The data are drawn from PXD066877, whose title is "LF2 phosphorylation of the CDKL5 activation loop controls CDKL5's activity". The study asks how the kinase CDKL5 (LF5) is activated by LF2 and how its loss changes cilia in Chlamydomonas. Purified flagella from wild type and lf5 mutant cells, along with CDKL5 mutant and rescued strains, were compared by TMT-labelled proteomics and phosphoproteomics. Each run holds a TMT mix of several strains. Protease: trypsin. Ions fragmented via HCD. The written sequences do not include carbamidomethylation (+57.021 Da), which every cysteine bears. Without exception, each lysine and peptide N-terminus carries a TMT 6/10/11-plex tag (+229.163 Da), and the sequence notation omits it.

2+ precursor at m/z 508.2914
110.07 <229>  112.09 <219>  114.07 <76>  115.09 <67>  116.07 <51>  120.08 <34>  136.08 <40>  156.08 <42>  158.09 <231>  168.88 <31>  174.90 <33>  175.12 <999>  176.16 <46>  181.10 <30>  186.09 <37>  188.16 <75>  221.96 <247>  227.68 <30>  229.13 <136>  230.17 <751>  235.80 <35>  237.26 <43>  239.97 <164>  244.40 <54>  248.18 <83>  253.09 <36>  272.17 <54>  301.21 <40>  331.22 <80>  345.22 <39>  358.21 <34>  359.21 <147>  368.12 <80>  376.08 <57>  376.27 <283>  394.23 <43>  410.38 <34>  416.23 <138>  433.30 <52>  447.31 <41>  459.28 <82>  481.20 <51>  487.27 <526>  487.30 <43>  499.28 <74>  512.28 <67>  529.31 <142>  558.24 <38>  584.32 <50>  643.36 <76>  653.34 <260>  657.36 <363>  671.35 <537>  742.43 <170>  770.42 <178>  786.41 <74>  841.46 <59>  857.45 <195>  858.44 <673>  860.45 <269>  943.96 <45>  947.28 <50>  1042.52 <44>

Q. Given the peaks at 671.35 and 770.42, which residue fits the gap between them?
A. The gap comes to 99.07. The residue that fits is valine (V), residue mass 99.07.

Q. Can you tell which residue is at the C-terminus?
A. Arginine, R.

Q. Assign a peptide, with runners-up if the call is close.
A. EGAPSVAR - 99%

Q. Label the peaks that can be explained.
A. y1 (175.12), tag ion (230.17), b5 (671.35), b3 (487.27), y7 (657.36), b5-H2O (653.34), y1-NH3 (158.09), imm. R-NH3 (112.09), b6 (770.42), a6 (742.43), b1 (359.21), y5 (529.31), b2 (416.23), y2-NH3 (229.13), a3 (459.28), a1 (331.22), a5 (643.36), precursor-H2O(2+) (499.28), y5-NH3 (512.28), b7 (841.46), b4 (584.32), y3 (345.22)

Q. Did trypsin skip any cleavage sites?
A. No missed cleavages.

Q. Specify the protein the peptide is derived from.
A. non-specific serine/threonine protein kinase (CHLRE_14g619166v5, A0A2K3CXV1), residues 13 to 20.

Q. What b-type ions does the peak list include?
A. b1, b2, b3, b4, b5, b6 and b7.